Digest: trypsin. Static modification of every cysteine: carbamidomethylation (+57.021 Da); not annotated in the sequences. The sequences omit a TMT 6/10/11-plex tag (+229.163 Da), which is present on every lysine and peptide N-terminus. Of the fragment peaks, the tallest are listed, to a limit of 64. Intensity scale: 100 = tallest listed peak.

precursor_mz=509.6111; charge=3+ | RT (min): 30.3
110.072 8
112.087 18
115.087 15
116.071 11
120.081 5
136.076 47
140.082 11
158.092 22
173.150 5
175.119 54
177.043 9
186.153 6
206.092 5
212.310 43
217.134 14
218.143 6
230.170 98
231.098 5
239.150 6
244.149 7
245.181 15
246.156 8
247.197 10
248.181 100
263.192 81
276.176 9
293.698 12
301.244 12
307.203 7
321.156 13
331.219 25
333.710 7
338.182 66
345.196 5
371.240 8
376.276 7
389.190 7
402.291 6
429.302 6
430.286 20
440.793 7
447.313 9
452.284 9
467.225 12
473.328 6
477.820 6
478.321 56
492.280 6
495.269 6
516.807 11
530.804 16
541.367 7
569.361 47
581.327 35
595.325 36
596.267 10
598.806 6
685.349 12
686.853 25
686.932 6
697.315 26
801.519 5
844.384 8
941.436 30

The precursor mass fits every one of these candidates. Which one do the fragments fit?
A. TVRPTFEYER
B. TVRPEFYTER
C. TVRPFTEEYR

C

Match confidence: 99%
Assignments: tag ion at 230.170, y2+ at 338.182, y1+ at 175.119, b3-NH3+ at 569.361, imm(Y) at 136.076, b8++ at 595.325, y7+ at 941.436, y5+ at 697.315, b1+ at 331.219, y1-NH3+ at 158.092, b2+ at 430.286, imm(R-NH3) at 112.087, b7++ at 530.804, y2-NH3+ at 321.156, b3++ at 293.698, y3+ at 467.225, y4+ at 596.267, y6+ at 844.384, b4-NH3++ at 333.710, y9++ at 598.806, a2+ at 402.291, imm(F) at 120.081